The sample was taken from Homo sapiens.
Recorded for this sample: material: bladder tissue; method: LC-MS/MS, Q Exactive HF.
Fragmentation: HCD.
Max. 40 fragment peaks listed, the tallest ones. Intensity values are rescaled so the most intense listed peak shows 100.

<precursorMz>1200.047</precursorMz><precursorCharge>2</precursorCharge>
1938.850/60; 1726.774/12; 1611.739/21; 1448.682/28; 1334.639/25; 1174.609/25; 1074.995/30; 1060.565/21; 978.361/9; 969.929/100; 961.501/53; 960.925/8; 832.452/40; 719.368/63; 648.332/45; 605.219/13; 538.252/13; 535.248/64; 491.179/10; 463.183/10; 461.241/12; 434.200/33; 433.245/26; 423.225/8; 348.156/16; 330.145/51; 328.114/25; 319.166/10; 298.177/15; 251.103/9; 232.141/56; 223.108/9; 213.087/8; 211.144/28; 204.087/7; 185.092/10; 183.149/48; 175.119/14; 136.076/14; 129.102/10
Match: YSPLPDDYNC(+57.02)NVELALTSDGR (very strong, 99%)
Monoisotopic mass: 2398.0747 Da
Intensity explained: 96%
Backbone bonds with an ion: 17 of 20
Taxon: Homo sapiens
Peaks accounted for: immonium Y = 136.076, y1 = 175.119, int. PL-CO = 183.149, int. SP = 185.092, int. PL = 211.144, int. PD = 213.087, a2 = 223.108, y2 = 232.141, b2 = 251.103, int. SPL = 298.177, int. PDD = 328.114, b3-H2O = 330.145, b3 = 348.156, int. PLPD = 423.225, a4 = 433.245, y4 = 434.200, b4 = 461.241, int. PDDY = 491.179, y5 = 535.248, int. PLPDD = 538.252, int. PDDYN = 605.219, y6 = 648.332, y7 = 719.368, y8 = 832.452, y17-H2O 2+ = 960.925, y9 = 961.501, y17 2+ = 969.929, y10 = 1060.565, y19 2+ = 1074.995, y11 = 1174.609, y12 = 1334.639, y13 = 1448.682, y14 = 1611.739, y15 = 1726.774, y17 = 1938.850